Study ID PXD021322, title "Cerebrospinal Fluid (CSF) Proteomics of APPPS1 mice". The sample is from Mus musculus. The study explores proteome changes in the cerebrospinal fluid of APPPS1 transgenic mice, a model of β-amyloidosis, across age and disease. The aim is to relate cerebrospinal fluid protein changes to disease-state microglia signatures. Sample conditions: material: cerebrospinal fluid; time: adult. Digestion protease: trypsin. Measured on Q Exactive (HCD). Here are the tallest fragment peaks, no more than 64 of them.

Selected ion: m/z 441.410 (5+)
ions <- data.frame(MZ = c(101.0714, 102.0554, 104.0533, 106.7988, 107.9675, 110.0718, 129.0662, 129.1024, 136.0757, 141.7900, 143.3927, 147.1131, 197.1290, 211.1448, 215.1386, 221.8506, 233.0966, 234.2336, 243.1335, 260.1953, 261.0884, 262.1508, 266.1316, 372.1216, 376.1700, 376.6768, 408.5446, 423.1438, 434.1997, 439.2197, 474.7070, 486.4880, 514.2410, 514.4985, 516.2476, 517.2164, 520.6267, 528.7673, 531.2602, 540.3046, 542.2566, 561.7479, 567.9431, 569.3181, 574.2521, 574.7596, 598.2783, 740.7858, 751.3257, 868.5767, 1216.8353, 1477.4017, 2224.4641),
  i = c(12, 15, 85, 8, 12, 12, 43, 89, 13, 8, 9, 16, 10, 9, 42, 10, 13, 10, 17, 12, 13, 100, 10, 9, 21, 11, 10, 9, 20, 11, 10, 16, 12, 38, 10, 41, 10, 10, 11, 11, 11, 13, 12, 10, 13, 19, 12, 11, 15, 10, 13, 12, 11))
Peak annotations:
y2: 262.1508
y4: 434.1997
y5: 531.2602
y5 2+: 266.1316
y12 2+: 574.2521
b2: 261.0884
b9 2+: 528.7673
a2: 233.0966
imm E: 102.0554
imm M: 104.0533
Top candidate: MELERPGKDGGSRGDSPGDSR 90%
Modifications: none
Intensity explained: 29%
Cleavages seen: 5 of 20
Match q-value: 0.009
Observed mass: 2202.014 Da